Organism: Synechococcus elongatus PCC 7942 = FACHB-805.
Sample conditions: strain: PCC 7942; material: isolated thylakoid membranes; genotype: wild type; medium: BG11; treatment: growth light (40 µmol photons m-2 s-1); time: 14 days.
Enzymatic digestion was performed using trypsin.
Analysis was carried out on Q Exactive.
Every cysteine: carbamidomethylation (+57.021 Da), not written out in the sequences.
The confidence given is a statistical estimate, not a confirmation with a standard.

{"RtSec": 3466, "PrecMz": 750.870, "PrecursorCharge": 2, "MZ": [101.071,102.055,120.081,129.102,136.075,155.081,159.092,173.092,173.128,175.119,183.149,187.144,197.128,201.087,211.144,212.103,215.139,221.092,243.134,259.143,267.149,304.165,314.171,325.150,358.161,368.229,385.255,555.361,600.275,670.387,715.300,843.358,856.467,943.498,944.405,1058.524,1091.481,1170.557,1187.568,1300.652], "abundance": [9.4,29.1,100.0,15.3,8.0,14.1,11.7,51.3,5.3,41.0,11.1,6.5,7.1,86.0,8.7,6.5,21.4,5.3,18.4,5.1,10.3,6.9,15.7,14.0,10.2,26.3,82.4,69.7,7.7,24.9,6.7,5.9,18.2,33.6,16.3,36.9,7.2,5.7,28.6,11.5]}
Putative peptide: AELEDSWDGIPIR
ID confidence: 0.99
Also possible: none
PTMs: none; Monoisotopic mass: 1499.7256 Da; Bonds covered: 9 of 12; Observed mass: 1499.725 Da; Termini: one end was not made by the enzyme; Residues the ladder does not order: A1-E2, G9-I10, P11-I12
Annotation:
175.119	y1
385.255	y3
555.361	y5
670.387	y6
856.467	y7
943.498	y8
1058.524	y9
1187.568	y10
1300.652	y11
201.087	b2
314.171	b3
368.229	y3-NH3
173.092	a2
183.149	int(IP-CO)
211.144	int(IP)
215.139	int(EL-CO)
243.134	int(EL)
358.161	int(LED)
102.055	imm. E
159.092	imm. W